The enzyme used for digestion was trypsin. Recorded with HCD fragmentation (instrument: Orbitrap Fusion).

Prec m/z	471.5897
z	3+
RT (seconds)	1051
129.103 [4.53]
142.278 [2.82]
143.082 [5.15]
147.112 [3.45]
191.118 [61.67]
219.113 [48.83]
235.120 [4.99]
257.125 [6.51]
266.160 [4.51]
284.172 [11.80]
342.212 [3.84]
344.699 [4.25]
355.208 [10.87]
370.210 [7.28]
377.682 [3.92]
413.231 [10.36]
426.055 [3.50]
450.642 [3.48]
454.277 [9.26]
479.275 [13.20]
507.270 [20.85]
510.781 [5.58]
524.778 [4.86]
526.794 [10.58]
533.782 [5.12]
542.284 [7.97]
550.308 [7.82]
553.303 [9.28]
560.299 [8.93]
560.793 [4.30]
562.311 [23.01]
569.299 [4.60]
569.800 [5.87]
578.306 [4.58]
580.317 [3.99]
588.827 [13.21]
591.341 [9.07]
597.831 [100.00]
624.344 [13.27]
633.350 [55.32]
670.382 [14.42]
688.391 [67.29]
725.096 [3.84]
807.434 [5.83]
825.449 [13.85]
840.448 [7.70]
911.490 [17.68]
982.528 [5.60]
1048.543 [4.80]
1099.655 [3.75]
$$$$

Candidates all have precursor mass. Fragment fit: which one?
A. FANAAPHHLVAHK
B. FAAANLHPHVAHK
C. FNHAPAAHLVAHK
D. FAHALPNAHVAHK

B, i.e. FAAANLHPHVAHK. Matches among the b and y ions: 7 for A, 14 for B, 5 for C and 8 for D.

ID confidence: 99%
Peak labels:
147.112	y1
284.172	y2
355.208	y3
454.277	y4
591.341	y5
688.391	y6
344.699	y6++
825.449	y7
413.231	y7++
526.794	y9++
562.311	y10++
597.831	y11++
633.350	y12++
219.113	b2
129.103	y1-H2O
266.160	y2-H2O
191.118	a2
143.082	int(AA)
235.120	int(HP)
257.125	int(AAN)
370.210	int(AANL)
542.284	int(PHVAH)